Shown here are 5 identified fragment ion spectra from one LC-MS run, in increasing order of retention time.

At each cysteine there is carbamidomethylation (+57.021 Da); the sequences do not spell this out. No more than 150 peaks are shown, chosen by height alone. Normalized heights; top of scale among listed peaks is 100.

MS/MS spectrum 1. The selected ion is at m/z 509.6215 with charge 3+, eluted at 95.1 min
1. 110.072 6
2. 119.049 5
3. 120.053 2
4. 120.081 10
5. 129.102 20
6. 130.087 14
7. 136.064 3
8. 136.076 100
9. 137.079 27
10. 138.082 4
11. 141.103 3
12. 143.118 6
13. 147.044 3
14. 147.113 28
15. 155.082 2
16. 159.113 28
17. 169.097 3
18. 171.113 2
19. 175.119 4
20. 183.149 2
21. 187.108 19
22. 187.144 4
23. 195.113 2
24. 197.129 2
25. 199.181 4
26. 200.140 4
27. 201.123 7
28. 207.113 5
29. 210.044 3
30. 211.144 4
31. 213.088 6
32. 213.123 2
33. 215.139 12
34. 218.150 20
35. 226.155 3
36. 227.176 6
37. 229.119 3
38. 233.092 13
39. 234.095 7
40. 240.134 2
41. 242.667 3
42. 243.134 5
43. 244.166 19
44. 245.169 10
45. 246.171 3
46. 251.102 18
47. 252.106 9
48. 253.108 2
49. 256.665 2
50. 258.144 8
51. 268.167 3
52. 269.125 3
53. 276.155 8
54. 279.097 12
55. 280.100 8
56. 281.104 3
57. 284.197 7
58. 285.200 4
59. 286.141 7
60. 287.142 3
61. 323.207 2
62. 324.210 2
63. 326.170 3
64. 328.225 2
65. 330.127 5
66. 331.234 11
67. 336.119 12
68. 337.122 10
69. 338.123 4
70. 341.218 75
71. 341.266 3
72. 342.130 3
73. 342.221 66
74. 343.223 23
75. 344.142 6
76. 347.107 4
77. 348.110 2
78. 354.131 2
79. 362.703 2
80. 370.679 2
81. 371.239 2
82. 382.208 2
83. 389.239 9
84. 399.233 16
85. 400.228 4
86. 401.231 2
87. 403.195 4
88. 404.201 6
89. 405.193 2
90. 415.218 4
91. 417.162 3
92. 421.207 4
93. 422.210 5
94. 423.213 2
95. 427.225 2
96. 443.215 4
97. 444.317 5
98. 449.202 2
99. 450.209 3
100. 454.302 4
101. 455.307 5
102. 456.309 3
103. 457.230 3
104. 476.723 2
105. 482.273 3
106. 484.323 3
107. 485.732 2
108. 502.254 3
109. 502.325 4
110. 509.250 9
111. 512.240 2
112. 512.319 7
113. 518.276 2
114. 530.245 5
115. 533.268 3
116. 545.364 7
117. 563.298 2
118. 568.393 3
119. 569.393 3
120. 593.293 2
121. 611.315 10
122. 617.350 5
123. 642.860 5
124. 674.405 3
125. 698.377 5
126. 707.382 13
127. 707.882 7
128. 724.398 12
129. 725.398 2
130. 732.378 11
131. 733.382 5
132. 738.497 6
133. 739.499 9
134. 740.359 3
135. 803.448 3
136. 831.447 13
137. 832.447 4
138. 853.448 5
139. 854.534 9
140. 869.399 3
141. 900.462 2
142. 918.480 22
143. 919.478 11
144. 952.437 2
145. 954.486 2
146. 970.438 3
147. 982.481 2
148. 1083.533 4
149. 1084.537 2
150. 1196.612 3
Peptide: IERLPDEETLLAK 99%
Share of listed intensity explained: 26%
From protein: Slit-like 3 protein (CELE_Y53H1B.2, G5EDV7)
Annotation:
ion	m/z
y1-H2O	129.10
y1-NH3	130.09
y1	147.11
y2-H2O	200.14
y2-NH3	201.12
a2	215.14
y2	218.15
b2	243.13
b4²⁺	256.67
internal-LPD	326.17
internal-TLL	328.23
y3	331.23
internal-PDE	342.13
b6²⁺	362.70
a3	371.24
b3-NH3	382.21
b3	399.23
b7²⁺	427.23
y4	444.32
internal-RLPD	482.27
a4	484.32
b4	512.32
b9-H2O²⁺	533.27
y5	545.36
y11²⁺	642.86
y6	674.41
y12-H2O²⁺	698.38
y12²⁺	707.38
y12²⁺ M+1	707.88
b6	724.40
b6 M+1	725.40
y7	803.45
b7	853.45
y8-H2O	900.46
y8	918.48
y8 M+1	919.48
a8	954.49
b8	982.48
b9	1083.53
b9 M+1	1084.54
b10	1196.61
Probable second peptide in the scan: VSVDDLIEK [z=2] - b2 187.11, y2 276.16, y3 389.24, y4 502.33, y5 617.35, y6 732.38, y7 831.45

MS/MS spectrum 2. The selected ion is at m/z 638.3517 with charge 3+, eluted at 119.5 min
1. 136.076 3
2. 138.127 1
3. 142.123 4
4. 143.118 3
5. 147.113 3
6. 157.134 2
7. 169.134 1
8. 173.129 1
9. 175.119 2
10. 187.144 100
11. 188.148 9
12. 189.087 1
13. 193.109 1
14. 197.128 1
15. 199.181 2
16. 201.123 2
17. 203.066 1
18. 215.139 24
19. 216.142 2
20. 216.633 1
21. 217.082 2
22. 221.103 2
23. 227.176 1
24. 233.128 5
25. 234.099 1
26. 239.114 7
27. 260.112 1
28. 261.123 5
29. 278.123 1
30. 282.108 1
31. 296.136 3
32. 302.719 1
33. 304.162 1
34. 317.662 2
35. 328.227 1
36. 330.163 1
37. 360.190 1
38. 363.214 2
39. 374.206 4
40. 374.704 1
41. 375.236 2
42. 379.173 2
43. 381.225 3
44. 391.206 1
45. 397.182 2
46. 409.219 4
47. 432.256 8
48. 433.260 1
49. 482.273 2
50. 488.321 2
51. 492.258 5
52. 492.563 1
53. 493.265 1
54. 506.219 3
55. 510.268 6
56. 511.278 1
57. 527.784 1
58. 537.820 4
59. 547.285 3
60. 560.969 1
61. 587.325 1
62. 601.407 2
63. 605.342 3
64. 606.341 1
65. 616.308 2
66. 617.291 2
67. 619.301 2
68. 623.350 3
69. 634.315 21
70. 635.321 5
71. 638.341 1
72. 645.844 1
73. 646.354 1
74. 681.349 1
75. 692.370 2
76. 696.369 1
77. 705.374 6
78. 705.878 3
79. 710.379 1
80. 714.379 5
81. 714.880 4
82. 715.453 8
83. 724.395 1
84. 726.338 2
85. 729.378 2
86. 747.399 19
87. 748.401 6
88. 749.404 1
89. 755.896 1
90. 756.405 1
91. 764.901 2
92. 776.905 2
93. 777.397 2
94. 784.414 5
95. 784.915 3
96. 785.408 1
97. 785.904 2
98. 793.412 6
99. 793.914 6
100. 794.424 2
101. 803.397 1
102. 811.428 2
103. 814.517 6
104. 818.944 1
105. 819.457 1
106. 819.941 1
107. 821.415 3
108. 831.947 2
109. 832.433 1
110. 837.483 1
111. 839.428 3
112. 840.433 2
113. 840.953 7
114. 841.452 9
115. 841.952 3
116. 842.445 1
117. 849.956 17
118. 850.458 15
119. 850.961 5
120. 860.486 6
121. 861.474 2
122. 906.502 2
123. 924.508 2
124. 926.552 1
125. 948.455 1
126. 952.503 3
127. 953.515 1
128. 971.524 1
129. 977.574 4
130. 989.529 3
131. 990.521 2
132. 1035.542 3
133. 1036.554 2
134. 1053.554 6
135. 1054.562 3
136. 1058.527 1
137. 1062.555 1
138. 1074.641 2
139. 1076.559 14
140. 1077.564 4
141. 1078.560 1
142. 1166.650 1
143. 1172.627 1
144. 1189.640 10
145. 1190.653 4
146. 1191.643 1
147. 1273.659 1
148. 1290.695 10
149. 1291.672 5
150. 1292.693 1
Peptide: TILGTHTLSEILSDREK 99%
Share of listed intensity explained: 73%
From protein: Stomatin-1 (sto-1, Q19200)
Annotation:
ion	m/z
y1	147.11
internal-LS-CO	173.13
a2	187.14
a2 M+1	188.15
internal-SE-CO	189.09
b2-H2O	197.13
internal-IL-CO	199.18
internal-LS	201.12
internal-SD	203.07
b2	215.14
b2 M+1	216.14
y3²⁺	216.63
internal-SE	217.08
internal-TH-H2O	221.10
internal-IL	227.18
internal-TH	239.11
internal-GTH-H2O	278.12
internal-GTH	296.14
y5²⁺	317.66
b3	328.23
y6²⁺	374.21
internal-GTHT	397.18
internal-LGTH	409.22
y3	432.26
y3 M+1	433.26
y4	547.29
b6-H2O	605.34
b6-H2O M+1	606.34
y5-H2O	616.31
y5-NH3	617.29
b6	623.35
y5	634.32
y5 M+1	635.32
y11²⁺	645.84
y12-H2O²⁺	705.37
y12-H2O²⁺ M+1	705.88
y12²⁺	714.38
y12²⁺ M+1	714.88
b7	724.40
y6-H2O	729.38
y6	747.40
y6 M+1	748.40
y6 M+2	749.40
y13-H2O²⁺	755.90
y13²⁺	764.90
y14-H2O²⁺	784.41
y14-H2O²⁺ M+1	784.92
y14²⁺	793.41
y14²⁺ M+1	793.91
b15²⁺	819.46
b8	837.48
y15-H2O²⁺	840.95
y15-NH3²⁺	841.45
y15-NH3²⁺ M+1	841.95
y15²⁺	849.96
y15²⁺ M+1	850.46
y15²⁺ M+2	850.96
y7	860.49
y16²⁺	906.50
b9	924.51
y8-H2O	971.52
y8	989.53
b10-H2O	1035.54
b10	1053.55
b10 M+1	1054.56
y9	1076.56
y9 M+1	1077.56
y9 M+2	1078.56
b11	1166.65
y10-NH3	1172.63
y10	1189.64
y10 M+1	1190.65
y11-NH3	1273.66
y11	1290.70

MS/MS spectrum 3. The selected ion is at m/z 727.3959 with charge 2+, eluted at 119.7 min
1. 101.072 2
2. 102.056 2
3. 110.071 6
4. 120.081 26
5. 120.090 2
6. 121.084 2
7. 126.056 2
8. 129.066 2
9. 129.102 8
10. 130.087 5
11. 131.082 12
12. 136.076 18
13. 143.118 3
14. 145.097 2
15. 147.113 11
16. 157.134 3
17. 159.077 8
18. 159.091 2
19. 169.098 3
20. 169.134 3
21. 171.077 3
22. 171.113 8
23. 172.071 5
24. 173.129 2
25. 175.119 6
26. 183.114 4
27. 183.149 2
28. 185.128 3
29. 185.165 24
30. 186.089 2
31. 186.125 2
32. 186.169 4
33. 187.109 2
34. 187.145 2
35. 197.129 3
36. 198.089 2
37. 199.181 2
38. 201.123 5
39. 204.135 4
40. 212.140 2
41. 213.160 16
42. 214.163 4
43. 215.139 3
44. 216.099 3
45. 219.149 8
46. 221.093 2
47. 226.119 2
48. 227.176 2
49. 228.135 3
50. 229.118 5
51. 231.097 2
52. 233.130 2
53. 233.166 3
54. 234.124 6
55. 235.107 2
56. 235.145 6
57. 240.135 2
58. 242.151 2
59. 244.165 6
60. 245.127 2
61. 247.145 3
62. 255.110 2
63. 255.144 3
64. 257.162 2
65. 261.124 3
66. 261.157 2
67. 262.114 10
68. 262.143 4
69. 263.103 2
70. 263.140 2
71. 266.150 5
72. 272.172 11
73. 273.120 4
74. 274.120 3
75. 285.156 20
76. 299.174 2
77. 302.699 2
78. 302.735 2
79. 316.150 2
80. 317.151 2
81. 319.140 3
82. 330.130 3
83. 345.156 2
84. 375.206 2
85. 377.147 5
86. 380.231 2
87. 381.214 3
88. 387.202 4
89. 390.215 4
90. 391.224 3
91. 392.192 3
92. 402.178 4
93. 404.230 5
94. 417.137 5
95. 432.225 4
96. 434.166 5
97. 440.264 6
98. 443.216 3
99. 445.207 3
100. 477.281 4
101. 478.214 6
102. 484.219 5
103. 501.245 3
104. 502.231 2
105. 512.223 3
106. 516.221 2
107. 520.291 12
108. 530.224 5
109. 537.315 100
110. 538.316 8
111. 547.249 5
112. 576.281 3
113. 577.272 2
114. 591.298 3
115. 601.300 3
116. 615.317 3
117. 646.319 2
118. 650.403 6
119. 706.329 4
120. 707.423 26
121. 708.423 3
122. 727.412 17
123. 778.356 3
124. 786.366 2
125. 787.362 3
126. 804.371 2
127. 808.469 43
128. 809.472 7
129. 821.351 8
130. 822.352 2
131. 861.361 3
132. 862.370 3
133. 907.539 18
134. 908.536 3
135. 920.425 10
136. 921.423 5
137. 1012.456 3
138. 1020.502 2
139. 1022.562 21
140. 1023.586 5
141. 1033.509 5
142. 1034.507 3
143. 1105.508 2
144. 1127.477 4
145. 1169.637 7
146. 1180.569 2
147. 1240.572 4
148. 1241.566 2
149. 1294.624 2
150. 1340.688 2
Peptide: LGNFDVTGIPPAPR 99%
Share of listed intensity explained: 51%
From protein: Endoplasmic reticulum chaperone BiP homolog (hsp-4, P20163)
Annotation:
ion	m/z
imm(F)	120.08
imm(F) M+1	121.08
internal-TG-CO	131.08
a2	143.12
internal-TG	159.08
internal-PA	169.10
b2	171.11
internal-GN	172.07
internal-VT-CO	173.13
y1	175.12
internal-VT-H2O	183.11
internal-VT	201.12
internal-FD-CO	235.11
y2-NH3	255.14
a3	257.16
internal-FD	263.10
internal-PPA	266.15
y2	272.17
b3	285.16
internal-DVT	316.15
internal-GNF	319.14
internal-NFD	377.15
a4	404.23
b4	432.23
internal-GNFD	434.17
y4	440.26
y5-NH3	520.29
b5-NH3	530.22
y5	537.32
y5 M+1	538.32
b5	547.25
b6	646.32
y6	650.40
y7	707.42
y7 M+1	708.42
b8-NH3	787.36
y8	808.47
y8 M+1	809.47
y9	907.54
y9 M+1	908.54
y10	1022.56
y11	1169.64
y13	1340.69

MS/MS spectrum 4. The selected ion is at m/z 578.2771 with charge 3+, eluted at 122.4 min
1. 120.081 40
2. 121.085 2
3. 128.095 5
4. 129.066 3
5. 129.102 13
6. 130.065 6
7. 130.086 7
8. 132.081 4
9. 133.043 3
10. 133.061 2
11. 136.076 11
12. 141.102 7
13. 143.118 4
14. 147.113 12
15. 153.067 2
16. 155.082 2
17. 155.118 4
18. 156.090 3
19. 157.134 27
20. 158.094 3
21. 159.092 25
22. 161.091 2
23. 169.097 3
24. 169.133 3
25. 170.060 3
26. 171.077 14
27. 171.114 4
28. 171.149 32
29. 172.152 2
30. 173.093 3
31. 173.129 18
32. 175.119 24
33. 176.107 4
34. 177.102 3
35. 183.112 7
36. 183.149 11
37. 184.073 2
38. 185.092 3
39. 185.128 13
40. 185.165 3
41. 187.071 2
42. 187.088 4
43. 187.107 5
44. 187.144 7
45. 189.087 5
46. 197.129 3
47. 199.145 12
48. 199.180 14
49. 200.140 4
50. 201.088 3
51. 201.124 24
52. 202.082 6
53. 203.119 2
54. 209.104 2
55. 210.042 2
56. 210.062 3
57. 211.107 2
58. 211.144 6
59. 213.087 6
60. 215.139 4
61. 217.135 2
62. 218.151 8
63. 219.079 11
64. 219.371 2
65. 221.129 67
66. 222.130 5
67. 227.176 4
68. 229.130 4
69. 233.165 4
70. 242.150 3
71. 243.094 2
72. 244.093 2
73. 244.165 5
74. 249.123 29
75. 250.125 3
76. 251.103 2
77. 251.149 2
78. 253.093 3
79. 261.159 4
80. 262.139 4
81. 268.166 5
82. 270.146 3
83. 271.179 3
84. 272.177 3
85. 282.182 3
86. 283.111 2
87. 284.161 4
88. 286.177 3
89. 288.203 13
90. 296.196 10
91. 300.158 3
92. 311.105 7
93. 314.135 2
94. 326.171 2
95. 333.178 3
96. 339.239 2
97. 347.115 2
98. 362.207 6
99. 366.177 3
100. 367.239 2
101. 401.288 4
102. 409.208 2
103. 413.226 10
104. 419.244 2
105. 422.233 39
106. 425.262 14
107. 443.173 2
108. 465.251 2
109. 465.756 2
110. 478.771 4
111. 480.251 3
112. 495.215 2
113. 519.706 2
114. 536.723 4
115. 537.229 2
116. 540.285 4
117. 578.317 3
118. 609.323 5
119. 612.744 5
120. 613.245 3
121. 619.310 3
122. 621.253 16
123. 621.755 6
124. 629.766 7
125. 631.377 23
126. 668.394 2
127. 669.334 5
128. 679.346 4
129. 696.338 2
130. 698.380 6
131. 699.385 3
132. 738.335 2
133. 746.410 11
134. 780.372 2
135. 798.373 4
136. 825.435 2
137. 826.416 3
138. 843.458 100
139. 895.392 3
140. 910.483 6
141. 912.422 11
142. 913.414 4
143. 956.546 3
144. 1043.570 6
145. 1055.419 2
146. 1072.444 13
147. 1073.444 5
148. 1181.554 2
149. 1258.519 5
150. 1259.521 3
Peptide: TFLIWCNEEDHLR 99%
Share of listed intensity explained: 31%
From protein: Probable arginine kinase F46H5.3 (F46H5.3, Q10454)
Annotation:
ion	m/z
imm(F)	120.08
imm(F) M+1	121.09
imm(C(cam))	133.04
y1-NH3	158.09
imm(W)	159.09
y1	175.12
a2	221.13
a2 M+1	222.13
b2	249.12
b2 M+1	250.13
y4-NH3²⁺	262.14
y2-NH3	271.18
y2	288.20
b3	362.21
internal-DHL	366.18
y3	425.26
internal-EDHL	495.22
y8²⁺	536.72
y8²⁺ M+1	537.23
y4	540.29
y9-NH3²⁺	621.25
y9-NH3²⁺ M+1	621.76
y9²⁺	629.77
y5	669.33
y6-H2O	780.37
y6	798.37
y7-NH3	895.39
y7	912.42
y8-NH3	1055.42
y8	1072.44
y8 M+1	1073.44
y9	1258.52
y9 M+1	1259.52
Probable second peptide in the scan: LSIPDTEILR [z=2] - b2 201.12, y3 401.29, y5 631.38, y7 843.46, y8 956.55, y9 1043.57

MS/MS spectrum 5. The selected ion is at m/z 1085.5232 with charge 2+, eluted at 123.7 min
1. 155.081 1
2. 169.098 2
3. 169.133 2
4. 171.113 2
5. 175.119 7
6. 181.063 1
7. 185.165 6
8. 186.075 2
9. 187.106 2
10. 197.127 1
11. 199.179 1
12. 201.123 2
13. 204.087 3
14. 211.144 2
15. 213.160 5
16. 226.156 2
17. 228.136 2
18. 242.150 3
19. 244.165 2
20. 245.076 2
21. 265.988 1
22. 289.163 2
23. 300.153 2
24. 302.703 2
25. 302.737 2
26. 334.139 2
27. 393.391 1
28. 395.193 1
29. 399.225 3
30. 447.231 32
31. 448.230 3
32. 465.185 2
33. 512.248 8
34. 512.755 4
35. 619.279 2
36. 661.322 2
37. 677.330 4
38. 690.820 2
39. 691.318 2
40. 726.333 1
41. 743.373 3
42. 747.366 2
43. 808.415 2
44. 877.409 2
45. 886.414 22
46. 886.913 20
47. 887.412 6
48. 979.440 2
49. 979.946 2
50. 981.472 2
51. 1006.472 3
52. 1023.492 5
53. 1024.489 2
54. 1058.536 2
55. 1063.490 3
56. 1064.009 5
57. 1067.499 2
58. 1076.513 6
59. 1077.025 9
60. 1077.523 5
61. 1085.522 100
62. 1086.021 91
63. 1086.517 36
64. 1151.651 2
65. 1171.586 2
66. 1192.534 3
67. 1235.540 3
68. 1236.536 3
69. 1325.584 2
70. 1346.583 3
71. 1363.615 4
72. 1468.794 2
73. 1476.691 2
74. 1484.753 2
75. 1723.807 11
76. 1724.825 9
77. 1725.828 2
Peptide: VIADFMIQGGDFTRGDGTGGR 90%
Share of listed intensity explained: 85%
From protein: Peptidyl-prolyl cis-trans isomerase 5 (cyn-5, P52013)
Annotation:
ion	m/z
y1	175.12
a2	185.17
b2	213.16
internal-IQ	242.15
y3	289.16
internal-IAD	300.15
internal-ADF	334.14
b4	399.23
y5	447.23
y5 M+1	448.23
y10²⁺	512.25
y10²⁺ M+1	512.76
y7	619.28
b6	677.33
y14²⁺	690.82
y14²⁺ M+1	691.32
y15²⁺	747.37
y17-H2O²⁺	877.41
y17²⁺	886.41
y17²⁺ M+1	886.91
y17²⁺ M+2	887.41
y19²⁺	979.44
y19²⁺ M+1	979.95
y10-NH3	1006.47
y10	1023.49
y10 M+1	1024.49
precursor-H2O²⁺	1076.51
precursor-NH3²⁺	1077.03
precursor-NH3²⁺ M+1	1077.52
precursor²⁺	1085.52
precursor²⁺ M+1	1086.02
precursor²⁺ M+2	1086.52
y13-NH3	1235.54
y13-NH3 M+1	1236.54
y14-NH3	1363.62
y15-NH3	1476.69
b16	1723.81
b16 M+1	1724.83
b16 M+2	1725.83

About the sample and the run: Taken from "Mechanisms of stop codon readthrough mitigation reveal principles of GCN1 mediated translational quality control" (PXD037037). The study's record names Caenorhabditis elegans and Homo sapiens. The sample was digested using trypsin. Instrument used: Q Exactive HF. Fragmentation used: HCD.